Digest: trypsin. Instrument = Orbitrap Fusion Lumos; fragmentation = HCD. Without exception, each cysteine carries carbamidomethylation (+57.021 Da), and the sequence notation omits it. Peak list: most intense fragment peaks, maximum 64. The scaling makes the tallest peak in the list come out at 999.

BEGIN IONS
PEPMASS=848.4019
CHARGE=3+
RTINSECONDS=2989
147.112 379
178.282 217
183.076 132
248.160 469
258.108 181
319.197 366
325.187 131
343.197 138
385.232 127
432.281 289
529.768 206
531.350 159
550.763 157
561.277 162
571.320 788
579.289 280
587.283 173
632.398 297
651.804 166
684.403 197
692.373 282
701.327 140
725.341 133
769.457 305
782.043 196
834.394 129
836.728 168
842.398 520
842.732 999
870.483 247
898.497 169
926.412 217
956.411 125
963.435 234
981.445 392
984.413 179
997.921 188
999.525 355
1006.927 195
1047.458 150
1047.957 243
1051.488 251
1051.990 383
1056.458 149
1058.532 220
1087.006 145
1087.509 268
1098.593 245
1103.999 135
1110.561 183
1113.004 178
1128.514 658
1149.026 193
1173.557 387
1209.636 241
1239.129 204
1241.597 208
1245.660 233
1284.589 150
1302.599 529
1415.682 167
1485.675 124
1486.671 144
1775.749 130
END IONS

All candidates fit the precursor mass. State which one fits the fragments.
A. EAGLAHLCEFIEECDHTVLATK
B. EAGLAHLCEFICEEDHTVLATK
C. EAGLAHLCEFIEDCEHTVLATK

The answer is C.

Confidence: 99%
Peak labels: 147.11 [y1]; 183.08 [b2-18]; 248.16 [y2]; 258.11 [b3]; 319.20 [y3]; 385.23 [y7^2]; 432.28 [y4]; 529.77 [y9^2]; 531.35 [y5]; 561.28 [b6-18]; 579.29 [b6]; 587.28 [y10^2]; 632.40 [y6]; 651.80 [y11^2]; 692.37 [b7]; 769.46 [y7]; 834.39 [b8-18]; 842.40 [precursor-18^3]; 842.73 [precursor-17^3]; 898.50 [y8]; 926.41 [y15^2]; 956.41 [b16^2]; 963.44 [b9-18]; 981.45 [b9]; 997.92 [b17-18^2]; 1006.93 [b17^2]; 1047.46 [b18-18^2]; 1047.96 [b18-18^2 M+1]; 1051.49 [y17^2]; 1051.99 [y17^2 M+1]; 1056.46 [b18^2]; 1058.53 [y9]; 1087.01 [y18^2]; 1087.51 [y18^2 M+1]; 1104.00 [b19-18^2]; 1113.00 [b19^2]; 1128.51 [b10]; 1173.56 [y10]; 1241.60 [b11]; 1284.59 [y11-18]; 1302.60 [y11]; 1415.68 [y12]; 1485.68 [b13]; 1486.67 [b13 M+1]